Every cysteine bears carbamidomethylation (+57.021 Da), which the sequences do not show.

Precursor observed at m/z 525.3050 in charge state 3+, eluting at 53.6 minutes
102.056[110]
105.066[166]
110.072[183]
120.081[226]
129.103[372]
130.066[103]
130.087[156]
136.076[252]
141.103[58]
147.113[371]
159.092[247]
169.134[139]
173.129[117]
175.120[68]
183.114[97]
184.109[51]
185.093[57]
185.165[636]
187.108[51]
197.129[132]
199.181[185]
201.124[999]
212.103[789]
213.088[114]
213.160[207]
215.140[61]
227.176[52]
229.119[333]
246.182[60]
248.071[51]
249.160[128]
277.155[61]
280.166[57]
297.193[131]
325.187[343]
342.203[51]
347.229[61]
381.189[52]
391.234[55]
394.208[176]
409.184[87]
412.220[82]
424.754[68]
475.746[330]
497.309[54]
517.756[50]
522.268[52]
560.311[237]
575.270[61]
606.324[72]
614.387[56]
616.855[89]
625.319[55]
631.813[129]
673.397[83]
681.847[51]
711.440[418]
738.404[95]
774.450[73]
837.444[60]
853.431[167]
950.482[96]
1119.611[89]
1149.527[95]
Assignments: 110.072 imm(H); 129.103 y1-H2O; 130.087 y1-NH3; 147.113 y1; 201.124 a2; 215.140 y4-NH3^2; 229.119 b2; 246.182 y2; 342.203 b3; 347.229 y3; 409.184 int(N[Deamidated]GVH); 424.754 y8^2; 560.311 y11^2; 614.387 y6; 616.855 y12^2; 673.397 y13^2; 711.440 y7; 1119.611 y11
Sequence: DILIN[Deamidated]GVHPPAVTVK
Conf.: very likely, 95%
Chemical formula: C72H120N18O21; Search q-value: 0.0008; Protein: arginine--tRNA ligase (LOC116289578, A0A6P8HB84); Residues: 240-254; Measured neutral mass: 1572.893 Da

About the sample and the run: The biological source of the sample is Actinia fragacea. Experimental condition: extract: SDT buffer protein extract, trypsin digest. Cleaved with trypsin. Instrument: Q Exactive HF, HCD.